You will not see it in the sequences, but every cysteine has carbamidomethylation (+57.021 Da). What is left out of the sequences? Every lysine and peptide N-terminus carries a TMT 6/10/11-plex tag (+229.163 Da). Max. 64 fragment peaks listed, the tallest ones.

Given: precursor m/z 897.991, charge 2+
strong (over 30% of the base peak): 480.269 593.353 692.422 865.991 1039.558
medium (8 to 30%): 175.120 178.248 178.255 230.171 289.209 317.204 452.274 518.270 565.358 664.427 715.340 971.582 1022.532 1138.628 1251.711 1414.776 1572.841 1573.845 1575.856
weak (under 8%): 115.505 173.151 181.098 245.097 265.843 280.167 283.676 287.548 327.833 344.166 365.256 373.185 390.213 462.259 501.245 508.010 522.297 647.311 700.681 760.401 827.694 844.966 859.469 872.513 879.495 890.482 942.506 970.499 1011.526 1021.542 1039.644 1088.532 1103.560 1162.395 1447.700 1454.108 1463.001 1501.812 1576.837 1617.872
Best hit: SYLVPM(+15.99)VIEQTNR (0.99)
Modifications: oxidation on M6 | Share of listed intensity explained: 74% | From protein: ATP-dependent Clp protease proteolytic subunit 2 (clpP2, Q24S49)
Peaks accounted for:
  175.120 y1
  390.213 y3
  518.270 y4
  647.311 y5
  760.401 y6
  859.469 y7
  1103.560 y9
  317.204 b1
  480.269 b2
  593.353 b3
  692.422 b4
  373.185 y3-NH3
  501.245 y4-NH3
  942.506 y8-CH4SO
  1039.558 y9-CH4SO
  1138.628 y10-CH4SO
  1251.711 y11-CH4SO
  1414.776 y12-CH4SO
  462.259 b2-H2O
  872.513 b6-CH4SO
  971.582 b7-CH4SO
  289.209 a1
  452.274 a2
  565.358 a3
  664.427 a4
  865.991 p-CH4SO^2+
  245.097 int PM(+15.99)
  344.166 int VPM(+15.99)
  230.171 cleaved tag

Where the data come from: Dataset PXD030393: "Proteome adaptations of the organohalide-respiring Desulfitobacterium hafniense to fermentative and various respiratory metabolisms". Organism(s): Desulfitobacterium hafniense DCB-2. Recorded for this sample: strain: DCB-2; material: cells; extract: OFF-Gel peptide fraction; fraction: 08. The protein sample was treated with trypsin for digestion. Spectra were acquired by HCD fragmentation; the instrument was Orbitrap Fusion Lumos.